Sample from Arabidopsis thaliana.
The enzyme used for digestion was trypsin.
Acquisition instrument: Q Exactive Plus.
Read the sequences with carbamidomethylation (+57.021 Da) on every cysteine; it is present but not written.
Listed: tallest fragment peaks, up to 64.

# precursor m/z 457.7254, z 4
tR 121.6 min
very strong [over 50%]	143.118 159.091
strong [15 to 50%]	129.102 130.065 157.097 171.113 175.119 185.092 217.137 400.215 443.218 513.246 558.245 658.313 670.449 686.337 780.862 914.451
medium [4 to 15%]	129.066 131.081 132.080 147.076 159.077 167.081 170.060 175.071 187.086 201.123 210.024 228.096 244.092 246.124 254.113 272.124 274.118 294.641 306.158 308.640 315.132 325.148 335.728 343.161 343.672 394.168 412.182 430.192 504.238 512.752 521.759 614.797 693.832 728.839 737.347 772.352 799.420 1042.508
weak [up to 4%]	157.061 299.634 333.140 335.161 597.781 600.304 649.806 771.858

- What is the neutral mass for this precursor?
  1826.872 Da, calculated as (m/z − 1.00728) × 4.

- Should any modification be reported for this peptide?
  None.

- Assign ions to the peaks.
  175.119: y1 +R, 306.158: y2 +M, 443.218: y3 +H, 558.245: y4 +D, 686.337: y5 +K, 343.672: y5^2+, 799.420: y6 +L, 400.215: y6^2+, 1042.508: y8 +QD, 521.759: y8^2+, 614.797: y9^2+ +W, 658.313: y10^2+ +S, 693.832: y11^2+ +A, 737.347: y12^2+ +S, 780.862: y13^2+ +S, 171.113: b2 +GL, 600.304: b7, 335.161: y5-NH3^2+, 512.752: y8-H2O^2+, 513.246: y8-NH3^2+, 649.806: y10-NH3^2+, 728.839: y12-NH3^2+, 771.858: y13-H2O^2+, 772.352: y13-NH3^2+, 143.118: a2, 131.081: internal SA-CO, 147.076: internal SS-CO, 157.061: internal SS-H2O, 157.097: internal PS-CO, 159.077: internal SA, 167.081: internal PS-H2O, 175.071: internal SS, 185.092: internal PS, 244.092: internal QD, 246.124: internal SW-CO, 254.113: internal PSS-H2O, 272.124: internal PSS, 274.118: internal SW, 333.140: internal SSAS, 343.161: internal PSSA, 430.192: internal PSSAS, 159.091: imm(W)

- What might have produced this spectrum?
  GLPSSASWQDLKDHMR, probability 99%

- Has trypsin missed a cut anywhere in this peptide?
  1 in total, after K12.